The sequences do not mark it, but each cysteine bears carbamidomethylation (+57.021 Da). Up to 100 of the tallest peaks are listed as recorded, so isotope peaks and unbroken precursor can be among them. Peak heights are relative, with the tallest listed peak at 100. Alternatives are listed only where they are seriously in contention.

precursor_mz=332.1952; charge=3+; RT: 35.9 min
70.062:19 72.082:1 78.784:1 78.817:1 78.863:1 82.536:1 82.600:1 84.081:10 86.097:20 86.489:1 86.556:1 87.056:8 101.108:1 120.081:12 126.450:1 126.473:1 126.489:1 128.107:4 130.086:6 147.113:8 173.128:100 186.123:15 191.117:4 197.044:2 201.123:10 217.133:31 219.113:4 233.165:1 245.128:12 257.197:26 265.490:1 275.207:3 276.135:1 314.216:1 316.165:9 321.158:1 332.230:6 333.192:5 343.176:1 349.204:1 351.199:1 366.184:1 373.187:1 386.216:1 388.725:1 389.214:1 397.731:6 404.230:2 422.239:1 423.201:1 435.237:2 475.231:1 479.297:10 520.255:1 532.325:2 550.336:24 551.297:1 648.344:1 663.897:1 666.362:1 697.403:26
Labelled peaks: y1 +K 147.11, y2 +K 275.21, y4 +FG 479.30, y5 +A 550.34, y6 +F 697.40, y6 2+ 349.20, y7 2+ +P 397.73, y7 3+ 265.49, b2 +SL 201.12, y1-NH3 130.09, y2-H2O 257.20, y3-H2O 314.22, y7-NH3 2+ 389.21, a2 173.13, internal GK 186.12, internal FA-CO 191.12, internal PF-CO 217.13, internal FA 219.11, internal PF 245.13, internal AFG 276.14, internal PFA 316.17, internal FGK 333.19, internal AFGK 404.23, internal FAFG 423.20, internal PFAFG 520.26, imm K-NH3 84.08, imm L/I 86.10, imm K 101.11, imm F 120.08
Call: SLPFAFGKK
Assignment confidence: 0.99
Chemical formula: C49H75N11O11 | Calculated mass: 993.5648 Da | Intensity explained: 86% | From protein: PH domain-containing protein (SMACR_00211, A0A8S9A1B3) | Location: 426-434 | Organism: Sordaria macrospora | Peptide ends: one end was not made by the enzyme

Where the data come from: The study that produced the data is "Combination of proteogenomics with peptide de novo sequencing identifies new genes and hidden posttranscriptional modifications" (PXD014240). The biological material was derived from Sordaria macrospora. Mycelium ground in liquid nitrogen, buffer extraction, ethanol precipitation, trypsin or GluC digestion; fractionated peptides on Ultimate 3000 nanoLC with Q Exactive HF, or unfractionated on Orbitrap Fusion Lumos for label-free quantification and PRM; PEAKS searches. Conditions of this sample: strain: R19027 (wild type); genotype: wild type; genome: PRJNA391581; material: mycelium; time: 7 days; medium: BMM liquid medium; method: trypsin digestion, pH 8. Digestion enzyme: trypsin.